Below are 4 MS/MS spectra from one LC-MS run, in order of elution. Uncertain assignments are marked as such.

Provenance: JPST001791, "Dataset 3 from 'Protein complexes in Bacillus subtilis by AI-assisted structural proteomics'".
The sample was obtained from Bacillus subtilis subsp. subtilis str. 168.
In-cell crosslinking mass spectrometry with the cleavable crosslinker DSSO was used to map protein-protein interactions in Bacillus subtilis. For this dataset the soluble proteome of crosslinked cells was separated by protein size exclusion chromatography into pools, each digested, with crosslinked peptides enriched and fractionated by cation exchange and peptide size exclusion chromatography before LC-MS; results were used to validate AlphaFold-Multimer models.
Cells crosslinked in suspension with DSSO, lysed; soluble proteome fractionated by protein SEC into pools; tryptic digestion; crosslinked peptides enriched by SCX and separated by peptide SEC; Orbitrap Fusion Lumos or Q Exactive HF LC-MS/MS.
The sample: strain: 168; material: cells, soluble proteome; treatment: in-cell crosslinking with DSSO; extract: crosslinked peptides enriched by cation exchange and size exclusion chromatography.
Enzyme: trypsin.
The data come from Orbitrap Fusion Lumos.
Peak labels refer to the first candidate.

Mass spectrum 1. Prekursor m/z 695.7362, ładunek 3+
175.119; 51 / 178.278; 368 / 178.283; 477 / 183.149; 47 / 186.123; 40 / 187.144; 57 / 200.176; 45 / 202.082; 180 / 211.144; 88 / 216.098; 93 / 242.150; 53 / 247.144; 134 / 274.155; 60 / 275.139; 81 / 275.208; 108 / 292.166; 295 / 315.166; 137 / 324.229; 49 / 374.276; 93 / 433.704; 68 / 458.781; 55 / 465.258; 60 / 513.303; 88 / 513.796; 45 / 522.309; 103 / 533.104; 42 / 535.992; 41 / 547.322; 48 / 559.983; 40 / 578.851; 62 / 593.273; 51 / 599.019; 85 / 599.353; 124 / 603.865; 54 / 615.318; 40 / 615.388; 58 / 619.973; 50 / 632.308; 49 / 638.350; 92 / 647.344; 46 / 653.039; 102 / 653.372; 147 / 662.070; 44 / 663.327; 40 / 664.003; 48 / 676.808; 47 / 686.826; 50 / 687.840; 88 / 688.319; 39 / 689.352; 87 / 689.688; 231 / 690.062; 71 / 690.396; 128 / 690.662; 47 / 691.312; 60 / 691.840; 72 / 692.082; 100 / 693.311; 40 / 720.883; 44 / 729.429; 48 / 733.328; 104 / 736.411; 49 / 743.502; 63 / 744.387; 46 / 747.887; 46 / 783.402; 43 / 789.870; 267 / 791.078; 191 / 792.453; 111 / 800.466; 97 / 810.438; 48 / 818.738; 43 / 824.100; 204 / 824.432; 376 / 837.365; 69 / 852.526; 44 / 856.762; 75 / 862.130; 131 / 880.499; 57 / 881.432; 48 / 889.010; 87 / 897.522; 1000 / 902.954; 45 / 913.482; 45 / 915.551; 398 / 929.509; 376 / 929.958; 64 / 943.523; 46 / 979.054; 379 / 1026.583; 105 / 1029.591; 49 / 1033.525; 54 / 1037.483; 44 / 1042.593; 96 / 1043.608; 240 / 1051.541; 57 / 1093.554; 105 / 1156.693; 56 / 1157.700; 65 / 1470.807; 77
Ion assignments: nothing assigned
Top hit: no reliable match
Measured neutral mass: 2084.187 Da

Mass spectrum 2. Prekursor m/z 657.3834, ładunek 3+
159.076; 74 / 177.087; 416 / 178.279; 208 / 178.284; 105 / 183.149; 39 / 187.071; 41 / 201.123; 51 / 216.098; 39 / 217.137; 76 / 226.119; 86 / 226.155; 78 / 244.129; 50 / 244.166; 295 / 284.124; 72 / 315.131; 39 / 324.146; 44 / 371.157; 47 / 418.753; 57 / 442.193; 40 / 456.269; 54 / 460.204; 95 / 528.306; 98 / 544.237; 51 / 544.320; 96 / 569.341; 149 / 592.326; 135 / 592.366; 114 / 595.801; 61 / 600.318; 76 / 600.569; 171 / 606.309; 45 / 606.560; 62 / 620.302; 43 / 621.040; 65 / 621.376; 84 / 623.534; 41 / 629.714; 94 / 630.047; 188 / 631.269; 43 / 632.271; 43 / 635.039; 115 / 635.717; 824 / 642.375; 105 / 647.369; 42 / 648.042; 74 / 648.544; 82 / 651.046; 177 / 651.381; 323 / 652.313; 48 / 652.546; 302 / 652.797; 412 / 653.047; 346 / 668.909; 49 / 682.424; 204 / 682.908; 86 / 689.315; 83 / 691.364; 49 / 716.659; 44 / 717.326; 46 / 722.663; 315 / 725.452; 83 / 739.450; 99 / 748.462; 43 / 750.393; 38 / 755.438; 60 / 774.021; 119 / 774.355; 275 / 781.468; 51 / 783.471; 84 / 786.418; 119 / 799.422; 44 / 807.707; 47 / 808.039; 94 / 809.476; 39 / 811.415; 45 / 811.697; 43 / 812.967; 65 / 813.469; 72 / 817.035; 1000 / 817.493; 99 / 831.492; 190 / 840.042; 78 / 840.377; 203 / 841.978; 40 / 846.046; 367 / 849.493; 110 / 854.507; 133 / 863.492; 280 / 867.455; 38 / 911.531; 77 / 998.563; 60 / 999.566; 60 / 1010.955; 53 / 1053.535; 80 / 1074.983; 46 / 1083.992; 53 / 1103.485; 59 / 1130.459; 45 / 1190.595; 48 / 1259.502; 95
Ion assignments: nothing assigned
Top hit: no confident match
Measured neutral mass: 1969.128 Da

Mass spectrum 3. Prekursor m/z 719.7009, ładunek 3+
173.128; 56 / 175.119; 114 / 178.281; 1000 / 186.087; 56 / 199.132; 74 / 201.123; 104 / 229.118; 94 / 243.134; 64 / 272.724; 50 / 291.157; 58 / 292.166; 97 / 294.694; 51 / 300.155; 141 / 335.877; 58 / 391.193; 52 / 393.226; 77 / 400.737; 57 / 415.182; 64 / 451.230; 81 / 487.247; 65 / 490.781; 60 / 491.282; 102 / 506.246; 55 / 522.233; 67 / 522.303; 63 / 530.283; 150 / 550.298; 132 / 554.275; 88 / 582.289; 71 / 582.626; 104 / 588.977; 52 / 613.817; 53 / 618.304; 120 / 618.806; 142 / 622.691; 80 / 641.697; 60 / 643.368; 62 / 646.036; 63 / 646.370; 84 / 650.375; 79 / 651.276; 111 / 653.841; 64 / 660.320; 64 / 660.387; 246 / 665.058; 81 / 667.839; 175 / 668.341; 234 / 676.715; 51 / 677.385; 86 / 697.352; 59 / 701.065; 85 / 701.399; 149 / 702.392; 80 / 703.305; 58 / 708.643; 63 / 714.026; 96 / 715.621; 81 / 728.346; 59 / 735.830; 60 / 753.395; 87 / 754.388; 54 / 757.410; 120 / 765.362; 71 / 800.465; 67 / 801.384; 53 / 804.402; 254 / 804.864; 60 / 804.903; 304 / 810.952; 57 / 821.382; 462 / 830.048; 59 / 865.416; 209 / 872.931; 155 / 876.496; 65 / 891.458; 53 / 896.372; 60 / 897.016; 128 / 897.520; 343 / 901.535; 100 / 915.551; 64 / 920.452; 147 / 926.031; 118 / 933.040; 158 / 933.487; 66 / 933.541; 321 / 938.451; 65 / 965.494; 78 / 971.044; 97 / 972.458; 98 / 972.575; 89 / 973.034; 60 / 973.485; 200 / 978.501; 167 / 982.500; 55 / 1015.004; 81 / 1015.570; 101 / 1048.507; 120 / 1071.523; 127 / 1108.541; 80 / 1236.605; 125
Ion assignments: nothing assigned
Top hit: no peptide assigned
Measured neutral mass: 2156.081 Da

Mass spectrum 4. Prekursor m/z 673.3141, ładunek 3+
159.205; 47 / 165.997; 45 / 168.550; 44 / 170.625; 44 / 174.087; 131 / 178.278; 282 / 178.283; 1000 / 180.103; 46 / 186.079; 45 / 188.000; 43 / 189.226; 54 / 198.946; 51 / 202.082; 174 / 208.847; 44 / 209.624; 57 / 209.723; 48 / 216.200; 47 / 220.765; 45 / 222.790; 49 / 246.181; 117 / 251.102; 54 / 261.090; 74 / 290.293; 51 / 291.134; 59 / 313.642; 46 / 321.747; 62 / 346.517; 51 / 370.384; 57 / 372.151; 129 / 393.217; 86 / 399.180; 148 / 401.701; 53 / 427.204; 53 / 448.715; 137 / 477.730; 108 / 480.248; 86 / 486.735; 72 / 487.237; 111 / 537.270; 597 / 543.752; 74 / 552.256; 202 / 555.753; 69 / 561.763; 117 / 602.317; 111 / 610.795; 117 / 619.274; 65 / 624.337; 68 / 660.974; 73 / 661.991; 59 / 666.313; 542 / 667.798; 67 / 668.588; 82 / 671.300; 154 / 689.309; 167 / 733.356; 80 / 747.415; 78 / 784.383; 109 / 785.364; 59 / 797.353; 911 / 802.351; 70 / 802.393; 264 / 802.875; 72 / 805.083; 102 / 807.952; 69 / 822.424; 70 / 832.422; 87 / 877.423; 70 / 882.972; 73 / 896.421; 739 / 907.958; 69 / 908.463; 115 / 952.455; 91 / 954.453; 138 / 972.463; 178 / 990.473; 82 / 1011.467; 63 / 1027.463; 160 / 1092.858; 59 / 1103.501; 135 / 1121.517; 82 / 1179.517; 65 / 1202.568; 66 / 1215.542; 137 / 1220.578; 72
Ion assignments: nothing assigned
Top hit: no peptide assigned
Measured neutral mass: 2016.920 Da